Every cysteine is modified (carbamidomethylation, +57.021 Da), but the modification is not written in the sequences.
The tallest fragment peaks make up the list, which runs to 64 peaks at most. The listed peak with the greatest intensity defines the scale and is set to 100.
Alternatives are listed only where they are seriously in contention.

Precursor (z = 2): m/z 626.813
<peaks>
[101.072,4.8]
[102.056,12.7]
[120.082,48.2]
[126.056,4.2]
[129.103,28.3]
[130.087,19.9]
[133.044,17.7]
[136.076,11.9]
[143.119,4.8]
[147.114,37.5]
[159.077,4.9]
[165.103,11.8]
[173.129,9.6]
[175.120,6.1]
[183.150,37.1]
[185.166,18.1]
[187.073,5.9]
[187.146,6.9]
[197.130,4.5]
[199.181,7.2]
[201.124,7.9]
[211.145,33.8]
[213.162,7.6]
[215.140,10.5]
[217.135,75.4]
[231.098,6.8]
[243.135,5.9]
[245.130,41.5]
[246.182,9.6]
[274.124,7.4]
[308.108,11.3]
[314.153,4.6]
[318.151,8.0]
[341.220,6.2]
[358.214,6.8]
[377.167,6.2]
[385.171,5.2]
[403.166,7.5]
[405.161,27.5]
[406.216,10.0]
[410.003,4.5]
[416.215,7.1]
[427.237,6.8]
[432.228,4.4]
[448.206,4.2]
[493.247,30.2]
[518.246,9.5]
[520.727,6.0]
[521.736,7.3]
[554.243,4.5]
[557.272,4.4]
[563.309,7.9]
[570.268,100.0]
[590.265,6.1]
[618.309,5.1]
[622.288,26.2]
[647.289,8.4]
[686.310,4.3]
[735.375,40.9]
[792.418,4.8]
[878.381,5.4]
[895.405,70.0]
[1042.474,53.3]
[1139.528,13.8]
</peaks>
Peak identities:
y9 2+	570.268
int. PF-CO	217.135
y7	895.405
y8	1042.474
imm F	120.082
int. PF	245.130
y6	735.375
y1	147.114
a2	183.150
b2	211.145
y4	493.247
y1-H2O	129.103
int. PFC	405.161
y5	622.288
y1-NH3	130.087
imm C(cam)	133.044
y9	1139.528
int. FC	308.108
int. LQ[Deamidated]-CO	215.140
y3	406.216
y2	246.182
b4	518.246
int. PFCLQ[Deamidated]	647.289
int. CLQ[Deamidated]	403.166
int. CL	274.124
y8 2+	521.736
b3	358.214
int. LQ[Deamidated]	243.135
y7-NH3	878.381
y7 2+	448.206
Possible identities:
1. IPFCLQ[Deamidated]SCVK, high
Mods: deamidation on Q6
Chemical formula: C55H89N13O16S2
Source protein: Glutaminase liver isoform, mitochondrial (GLS2, Q9UI32)
Taxon: Homo sapiens
Measured neutral mass: 1251.611 Da
Order not shown by the fragments: none

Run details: The sample analysed here came from Homo sapiens. Conditions of this sample: method: Q Exactive, LC-MS/MS. The proteins underwent trypsin digestion. Fragmentation technique: HCD.